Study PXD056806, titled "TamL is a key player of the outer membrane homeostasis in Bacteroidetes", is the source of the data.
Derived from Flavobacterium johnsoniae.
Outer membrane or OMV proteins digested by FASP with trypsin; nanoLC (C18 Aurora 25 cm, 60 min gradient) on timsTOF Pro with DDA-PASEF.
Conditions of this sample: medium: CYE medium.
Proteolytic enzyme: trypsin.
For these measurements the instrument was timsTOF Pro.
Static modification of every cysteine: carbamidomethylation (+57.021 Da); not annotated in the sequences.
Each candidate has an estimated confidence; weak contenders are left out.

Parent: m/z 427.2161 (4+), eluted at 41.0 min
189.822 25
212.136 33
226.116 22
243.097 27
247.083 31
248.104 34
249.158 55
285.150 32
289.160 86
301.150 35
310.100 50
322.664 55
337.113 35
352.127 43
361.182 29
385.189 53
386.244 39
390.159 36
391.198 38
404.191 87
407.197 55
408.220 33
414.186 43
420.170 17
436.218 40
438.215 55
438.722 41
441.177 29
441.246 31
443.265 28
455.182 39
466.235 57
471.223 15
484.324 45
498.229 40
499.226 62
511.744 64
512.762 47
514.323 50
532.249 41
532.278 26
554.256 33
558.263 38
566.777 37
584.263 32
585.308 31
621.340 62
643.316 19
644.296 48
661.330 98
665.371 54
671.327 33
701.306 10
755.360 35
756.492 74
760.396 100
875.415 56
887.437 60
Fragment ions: 289.160 y2 | 301.150 b3 | 404.191 y3 | 438.215 y7^2 | 511.744 y8^2 | 532.278 y4 | 585.308 b6 | 643.316 y5-H2O | 644.296 y5-NH3 | 661.330 y5 | 760.396 y6 | 875.415 y7
Plausible peptides: {"GKDGINVFDVQ(deam)KDNR": "very strong"}
PTMs: deamidation on Q11 | Molecular formula: C72H116N22O26 | Calculated mass: 1704.8431 Da | Precursor error: -4.6 ppm | Matched intensity: 28% | Bond coverage: 9 of 14 | Neutral mass: 1704.835 Da